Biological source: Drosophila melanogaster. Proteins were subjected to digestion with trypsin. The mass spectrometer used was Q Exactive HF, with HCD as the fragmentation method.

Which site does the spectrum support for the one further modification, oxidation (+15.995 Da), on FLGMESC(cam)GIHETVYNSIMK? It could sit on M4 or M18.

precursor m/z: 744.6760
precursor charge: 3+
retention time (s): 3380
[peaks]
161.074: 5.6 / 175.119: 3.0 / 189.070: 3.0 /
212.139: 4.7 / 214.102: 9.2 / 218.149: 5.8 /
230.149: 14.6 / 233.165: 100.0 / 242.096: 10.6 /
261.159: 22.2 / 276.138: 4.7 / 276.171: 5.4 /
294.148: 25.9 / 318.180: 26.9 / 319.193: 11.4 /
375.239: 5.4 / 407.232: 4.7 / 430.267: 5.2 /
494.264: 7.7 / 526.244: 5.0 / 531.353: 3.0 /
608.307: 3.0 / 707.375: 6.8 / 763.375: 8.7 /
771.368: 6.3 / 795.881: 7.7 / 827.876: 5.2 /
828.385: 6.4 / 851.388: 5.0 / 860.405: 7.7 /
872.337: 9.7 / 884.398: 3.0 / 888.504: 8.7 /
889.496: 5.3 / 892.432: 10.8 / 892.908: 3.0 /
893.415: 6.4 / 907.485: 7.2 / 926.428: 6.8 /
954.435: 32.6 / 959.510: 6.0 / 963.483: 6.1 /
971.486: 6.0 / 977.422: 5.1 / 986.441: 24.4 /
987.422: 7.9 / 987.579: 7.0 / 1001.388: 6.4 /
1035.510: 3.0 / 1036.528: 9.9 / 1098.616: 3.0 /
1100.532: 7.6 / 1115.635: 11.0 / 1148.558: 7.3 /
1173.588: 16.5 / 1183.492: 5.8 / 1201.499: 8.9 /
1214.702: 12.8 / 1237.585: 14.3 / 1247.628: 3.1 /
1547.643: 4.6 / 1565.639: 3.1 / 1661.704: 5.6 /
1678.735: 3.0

The site that agrees with y2 at 294.148, y4 at 494.264 and y10 at 1237.585 is M18 and not M4. M18 is the site: FLGMESC(cam)GIHETVYNSIM(ox)K.

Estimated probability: 99%
Labelled peaks: 161.074 -> int. GM-CO, 189.070 -> int. GM, 230.149 -> y2-CH4SO, 233.165 -> a2, 261.159 -> b2, 276.138 -> y2-H2O, 294.148 -> y2, 318.180 -> b3, 407.232 -> y3, 430.267 -> y4-CH4SO, 494.264 -> y4, 608.307 -> y5, 707.375 -> y6-CH4SO, 771.368 -> y6, 795.881 -> y14-CH4SO++, 827.876 -> y14++, 828.385 -> y14++ M+1, 907.485 -> y8-CH4SO, 954.435 -> y17-CH4SO++, 971.486 -> y8, 977.422 -> b9-H2O, 986.441 -> y17++, 1036.528 -> y9-CH4SO, 1100.532 -> y9, 1173.588 -> y10-CH4SO, 1237.585 -> y10